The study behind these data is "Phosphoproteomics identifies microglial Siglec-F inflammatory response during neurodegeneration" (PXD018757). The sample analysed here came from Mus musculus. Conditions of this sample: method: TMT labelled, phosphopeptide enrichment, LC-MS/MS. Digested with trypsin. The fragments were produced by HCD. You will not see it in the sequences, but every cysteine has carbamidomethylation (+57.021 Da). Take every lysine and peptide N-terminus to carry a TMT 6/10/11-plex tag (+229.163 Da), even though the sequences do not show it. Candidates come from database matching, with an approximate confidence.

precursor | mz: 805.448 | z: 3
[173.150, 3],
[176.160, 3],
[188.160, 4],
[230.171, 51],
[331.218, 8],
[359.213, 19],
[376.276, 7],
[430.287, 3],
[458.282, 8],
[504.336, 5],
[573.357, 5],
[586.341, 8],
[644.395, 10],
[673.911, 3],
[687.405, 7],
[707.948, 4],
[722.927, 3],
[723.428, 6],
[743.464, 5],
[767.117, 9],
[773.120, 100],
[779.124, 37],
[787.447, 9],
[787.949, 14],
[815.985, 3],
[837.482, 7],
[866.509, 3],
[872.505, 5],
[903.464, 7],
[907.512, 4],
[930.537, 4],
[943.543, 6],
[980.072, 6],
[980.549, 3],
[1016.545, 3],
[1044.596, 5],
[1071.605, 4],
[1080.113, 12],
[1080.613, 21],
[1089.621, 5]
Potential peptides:
* EVQTSELKAEVAS(+79.97)QK (99%)
Annotated peaks: 230.171 cleaved tag | 331.218 a1 | 359.213 b1 | 376.276 y1 | 430.287 a2 | 458.282 b2 | 504.336 y2 | 573.357 y3-98 | 586.341 b3 | 644.395 y4-98 | 687.405 b8(2+) | 722.927 b9(2+) | 723.428 b9(2+) iso1 | 743.464 y5-98 | 787.447 b10(2+) | 787.949 b10(2+) iso1 | 872.505 b12(2+) | 903.464 b6 | 943.543 y7-98 | 1016.545 b7